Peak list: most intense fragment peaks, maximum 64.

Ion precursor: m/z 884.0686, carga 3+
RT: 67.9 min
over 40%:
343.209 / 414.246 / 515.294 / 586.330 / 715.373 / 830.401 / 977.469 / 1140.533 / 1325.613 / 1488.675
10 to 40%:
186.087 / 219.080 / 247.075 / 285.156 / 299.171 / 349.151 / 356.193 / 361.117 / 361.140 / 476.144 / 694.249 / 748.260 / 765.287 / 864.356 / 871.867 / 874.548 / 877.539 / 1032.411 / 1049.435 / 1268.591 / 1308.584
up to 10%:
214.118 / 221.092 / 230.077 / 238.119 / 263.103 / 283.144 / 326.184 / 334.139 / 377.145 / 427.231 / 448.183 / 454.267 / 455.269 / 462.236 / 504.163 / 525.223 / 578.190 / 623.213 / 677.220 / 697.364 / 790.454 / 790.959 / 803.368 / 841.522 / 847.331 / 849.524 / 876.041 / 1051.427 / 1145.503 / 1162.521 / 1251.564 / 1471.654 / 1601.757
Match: DMNDFAAVNAIYGQYFDEATAPAR
Estimated confidence: confident, 99%
Mods: none
Calculated mass: 2649.1806 Da
Precursor error: +1.3 ppm
Cleavages seen: 19 of 23
Protein: RutC family protein slr0709 (slr0709, P52761)
Residues: 83-106
Precursor neutral mass: 2649.184 Da
Peak identities: 343.21 = y3+; 414.25 = y4+; 515.29 = y5+; 586.33 = y6+; 715.37 = y7+; 830.40 = y8+; 977.47 = y9+; 1140.53 = y10+; 1268.59 = y11+; 1325.61 = y12+; 1488.68 = y13+; 1601.76 = y14+; 247.08 = b2+; 361.12 = b3+; 476.14 = b4+; 623.21 = b5+; 694.25 = b6+; 765.29 = b7+; 864.36 = b8+; 1049.44 = b10+; 1162.52 = b11+; 326.18 = y3-NH3+; 285.16 = y6-NH3++; 697.36 = y7-H2O+; 1251.56 = y11-NH3+; 1308.58 = y12-NH3+; 1471.65 = y13-NH3+; 677.22 = b6-NH3+; 748.26 = b7-NH3+; 847.33 = b8-NH3+; 1032.41 = b10-NH3+; 1145.50 = b11-NH3+; 219.08 = a2+; 186.09 = internal NA; 214.12 = internal VN; 221.09 = internal YG; 230.08 = internal ND; 263.10 = internal DF; 299.17 = internal NAI; 334.14 = internal DFA; 349.15 = internal YGQ; 356.19 = internal AAVN; 377.15 = internal NDF; 448.18 = internal NDFA; 462.24 = internal NAIY

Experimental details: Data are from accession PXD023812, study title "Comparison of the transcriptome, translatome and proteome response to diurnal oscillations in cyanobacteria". Taxonomy: Synechocystis sp. PCC 6803 substr. GT-I. Experimental condition: strain: PCC 6803 substrain GT-I; material: cells; medium: BG-11; setting: turbidostat photobioreactor, artificial day-night light regime, 7% CO2. The proteins underwent trypsin digestion. Instrument and fragmentation method: Q Exactive HF, HCD.